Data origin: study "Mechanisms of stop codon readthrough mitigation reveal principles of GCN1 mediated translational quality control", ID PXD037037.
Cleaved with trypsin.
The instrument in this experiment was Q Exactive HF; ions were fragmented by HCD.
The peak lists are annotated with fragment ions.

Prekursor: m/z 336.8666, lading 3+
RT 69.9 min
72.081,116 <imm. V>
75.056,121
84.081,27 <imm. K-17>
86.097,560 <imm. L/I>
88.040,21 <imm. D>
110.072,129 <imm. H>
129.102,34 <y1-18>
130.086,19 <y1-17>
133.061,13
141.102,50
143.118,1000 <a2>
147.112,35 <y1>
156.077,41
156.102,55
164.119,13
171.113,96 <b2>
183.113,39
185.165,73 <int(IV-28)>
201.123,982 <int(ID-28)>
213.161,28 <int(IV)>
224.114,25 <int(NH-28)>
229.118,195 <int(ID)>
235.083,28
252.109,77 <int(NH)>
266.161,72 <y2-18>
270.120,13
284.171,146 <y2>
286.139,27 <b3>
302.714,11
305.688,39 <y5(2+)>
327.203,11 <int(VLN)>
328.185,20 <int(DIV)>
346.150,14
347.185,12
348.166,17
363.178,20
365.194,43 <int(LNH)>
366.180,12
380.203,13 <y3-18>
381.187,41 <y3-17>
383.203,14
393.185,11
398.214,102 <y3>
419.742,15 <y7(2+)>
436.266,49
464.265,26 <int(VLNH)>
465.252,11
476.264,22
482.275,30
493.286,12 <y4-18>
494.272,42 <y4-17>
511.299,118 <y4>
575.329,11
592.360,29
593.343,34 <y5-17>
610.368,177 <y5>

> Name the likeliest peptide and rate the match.
GIDIVLNHK 0.99

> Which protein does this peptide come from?
Translationally-controlled tumor protein homolog (tct-1, Q93573, Caenorhabditis elegans), residues 67 to 75.

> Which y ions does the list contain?
y1, y2, y3, y4, y5 and y7.